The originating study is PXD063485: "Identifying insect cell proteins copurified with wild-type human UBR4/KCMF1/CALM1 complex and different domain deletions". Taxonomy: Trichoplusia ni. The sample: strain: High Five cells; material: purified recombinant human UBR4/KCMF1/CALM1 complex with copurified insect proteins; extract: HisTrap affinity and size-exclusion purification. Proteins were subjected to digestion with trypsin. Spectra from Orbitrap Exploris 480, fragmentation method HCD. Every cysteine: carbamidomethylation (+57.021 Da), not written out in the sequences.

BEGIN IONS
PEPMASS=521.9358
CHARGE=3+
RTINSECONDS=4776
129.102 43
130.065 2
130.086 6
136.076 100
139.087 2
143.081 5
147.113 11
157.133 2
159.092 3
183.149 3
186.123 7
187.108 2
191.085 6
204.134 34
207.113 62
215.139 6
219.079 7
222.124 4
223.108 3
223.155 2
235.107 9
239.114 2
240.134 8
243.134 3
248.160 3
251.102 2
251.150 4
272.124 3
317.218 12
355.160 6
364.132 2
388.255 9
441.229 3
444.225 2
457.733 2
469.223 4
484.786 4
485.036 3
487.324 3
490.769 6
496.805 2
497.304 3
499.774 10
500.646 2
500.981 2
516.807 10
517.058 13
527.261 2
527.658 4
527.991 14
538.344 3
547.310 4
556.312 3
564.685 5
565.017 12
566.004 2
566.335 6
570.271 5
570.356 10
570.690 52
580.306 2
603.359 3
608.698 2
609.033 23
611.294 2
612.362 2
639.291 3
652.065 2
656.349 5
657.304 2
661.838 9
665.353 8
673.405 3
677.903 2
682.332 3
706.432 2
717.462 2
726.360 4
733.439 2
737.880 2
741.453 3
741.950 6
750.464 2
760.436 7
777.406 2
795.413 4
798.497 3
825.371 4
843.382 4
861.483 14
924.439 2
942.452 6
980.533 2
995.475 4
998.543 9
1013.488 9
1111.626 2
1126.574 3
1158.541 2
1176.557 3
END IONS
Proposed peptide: AYSMLHTSWVAIGK
Match probability: 0.99
Other possibilities: none
Bonds covered: 11 of 13 | Protein match: EIF-2-alpha kinase activator GCN1 (LOC113504678, A0A7E5WRW0) | Protein positions: 163-176 | Measured neutral mass: 1562.786 Da | Residues whose order the peaks leave open: A1-Y2, S3-M4
Peak labels: y1-H2O 129.102; y1-NH3 130.086; immonium Y 136.076; y1 147.113; immonium W 159.092; y2-H2O 186.123; y2-NH3 187.108; int. SM-CO 191.085; y2 204.134; a2 207.113; int. SM 219.079; int. YS-CO 223.108; int. LH-CO 223.155; b2 235.107; int. HT 239.114; int. YS 251.102; int. LH 251.150; y3 317.218; y4 388.255; int. SWVA 444.225; int. SMLH 469.223; y5 487.324; y9-H2O(2+) 490.769; y9(2+) 499.774; y10-H2O(2+) 547.310; y10(2+) 556.312; y12-H2O(2+) 656.349; y12(2+) 665.353; y6 673.405; y13-H2O(2+) 737.880; y7 760.436; y8 861.483; y9-H2O 980.533; y9 998.543; y10 1111.626; b10-H2O 1158.541; b10 1176.557